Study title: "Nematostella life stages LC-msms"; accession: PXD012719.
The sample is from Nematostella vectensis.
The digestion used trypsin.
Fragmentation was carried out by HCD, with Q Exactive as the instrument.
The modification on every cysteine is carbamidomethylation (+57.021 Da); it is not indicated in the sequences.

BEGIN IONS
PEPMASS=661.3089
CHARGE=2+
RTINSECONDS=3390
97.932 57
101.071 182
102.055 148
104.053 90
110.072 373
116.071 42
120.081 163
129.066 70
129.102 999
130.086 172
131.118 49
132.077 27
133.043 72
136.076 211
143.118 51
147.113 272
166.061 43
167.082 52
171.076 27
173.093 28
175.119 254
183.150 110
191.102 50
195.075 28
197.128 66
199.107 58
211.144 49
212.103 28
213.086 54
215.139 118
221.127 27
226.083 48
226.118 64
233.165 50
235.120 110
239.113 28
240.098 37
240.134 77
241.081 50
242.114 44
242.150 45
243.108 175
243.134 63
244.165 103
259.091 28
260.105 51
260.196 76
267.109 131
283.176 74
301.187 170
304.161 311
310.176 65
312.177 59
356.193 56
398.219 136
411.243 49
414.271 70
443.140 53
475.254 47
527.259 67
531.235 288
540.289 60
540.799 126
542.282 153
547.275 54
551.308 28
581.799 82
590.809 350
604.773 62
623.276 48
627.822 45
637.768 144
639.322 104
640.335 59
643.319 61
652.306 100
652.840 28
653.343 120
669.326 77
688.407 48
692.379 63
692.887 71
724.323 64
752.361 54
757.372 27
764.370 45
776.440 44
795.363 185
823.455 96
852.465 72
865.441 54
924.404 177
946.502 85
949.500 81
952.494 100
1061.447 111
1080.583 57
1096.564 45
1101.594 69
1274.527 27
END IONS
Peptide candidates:
- LFHEATFGDER	90%
Molecular formula: C59H84N16O19
Error: -5.0 ppm
Share of listed intensity explained: 25%
Protein match: K Homology domain-containing protein (NEMVEDRAFT_v1g211503, A7SFJ6)
Position in protein: 70-80
Species: Nematostella vectensis
Observed mass: 1320.603 Da
Assignments: 102.055 imm. E; 110.072 imm. H; 120.081 imm. F; 175.119 y1; 233.165 a2; 304.161 y2; 398.219 b3; 527.259 b4; 531.235 y9²⁺; 604.773 y10²⁺; 623.276 y5; 652.306 precursor-H2O²⁺; 724.323 y6; 795.363 y7; 924.404 y8